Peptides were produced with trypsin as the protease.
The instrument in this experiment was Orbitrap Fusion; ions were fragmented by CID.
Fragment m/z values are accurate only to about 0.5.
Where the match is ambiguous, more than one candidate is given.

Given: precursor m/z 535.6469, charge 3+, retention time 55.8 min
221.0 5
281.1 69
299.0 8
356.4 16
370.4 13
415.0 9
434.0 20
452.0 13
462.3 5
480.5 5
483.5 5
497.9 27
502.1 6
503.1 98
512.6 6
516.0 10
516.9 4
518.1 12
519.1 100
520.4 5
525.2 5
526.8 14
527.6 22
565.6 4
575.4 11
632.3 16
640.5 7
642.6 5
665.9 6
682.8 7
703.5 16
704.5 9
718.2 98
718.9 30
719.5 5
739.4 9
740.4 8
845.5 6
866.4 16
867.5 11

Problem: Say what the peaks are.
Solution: b7++ (370.4), y8++ (434.0), b8++ (452.0), y4+ (462.3), b9++ (480.5), y9++ (483.5), b10++ (516.0), y5+ (575.4), b6+ (640.5), y12++ (682.8), y7+ (703.5), y7+ 13C (704.5), y13++ (718.2), b7+ (739.4), y8+ (866.4), y8+ 13C (867.5)

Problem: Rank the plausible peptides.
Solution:
1. AVAERIVYGALDTVK: firm

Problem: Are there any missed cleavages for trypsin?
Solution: 1 found, after R5.